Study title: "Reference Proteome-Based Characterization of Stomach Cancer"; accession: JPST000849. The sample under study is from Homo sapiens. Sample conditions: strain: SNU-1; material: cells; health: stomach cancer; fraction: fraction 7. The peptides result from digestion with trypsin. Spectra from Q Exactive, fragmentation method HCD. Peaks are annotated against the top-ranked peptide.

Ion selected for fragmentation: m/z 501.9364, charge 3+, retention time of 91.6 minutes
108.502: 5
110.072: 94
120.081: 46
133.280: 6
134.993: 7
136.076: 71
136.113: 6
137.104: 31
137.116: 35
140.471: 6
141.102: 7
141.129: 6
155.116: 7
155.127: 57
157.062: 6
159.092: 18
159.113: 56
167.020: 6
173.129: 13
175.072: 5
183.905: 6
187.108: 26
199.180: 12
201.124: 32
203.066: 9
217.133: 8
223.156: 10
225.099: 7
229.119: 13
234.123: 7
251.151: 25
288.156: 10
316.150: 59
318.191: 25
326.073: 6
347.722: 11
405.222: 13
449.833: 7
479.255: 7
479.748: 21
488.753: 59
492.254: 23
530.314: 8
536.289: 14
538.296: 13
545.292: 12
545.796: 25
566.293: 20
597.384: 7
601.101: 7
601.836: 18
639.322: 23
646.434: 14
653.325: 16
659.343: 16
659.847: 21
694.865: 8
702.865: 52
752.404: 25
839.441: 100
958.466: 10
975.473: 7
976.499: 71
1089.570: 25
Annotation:
155.127,y1 +K(+8.01)
318.191,y2 +Y
405.222,y3 +S
492.254,y4 +S
639.322,y5 +F
839.441,y7 +SI
976.499,y8 +H
488.753,y8(2+)
1089.570,y9 +L
545.292,y9(2+)
601.836,y10(2+) +I
659.343,y11(2+) +D
702.865,y12(2+) +S
187.108,b2 +VS
752.404,b7
137.116,y1-H2O
479.748,y8-H2O(2+)
536.289,y9-H2O(2+)
159.113,a2
157.062,internal SS-H2O
173.129,internal SI-CO
175.072,internal SS
201.124,internal SI
203.066,internal SD
223.156,internal LH-CO
225.099,internal HS
229.119,internal DI
251.151,internal LH
316.150,internal SDI
110.072,immonium H
120.081,immonium F
136.076,immonium Y
659.847,y11(2+) iso1
ID: VSDILHSIFSSYK(+8.01)
Estimated confidence: 99%
Also possible: none close
Molecular formula: C63[13C]6H106N14[15N]2O21
Theoretical neutral mass: 1502.7860 Da
Explained intensity: 77%
Backbone bonds with an ion: 12 of 12
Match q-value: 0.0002
Source protein: Importin-5 (IPO5, O00410)
Protein's organism: Homo sapiens
Observed mass: 1502.787 Da
Order not shown by the fragments: none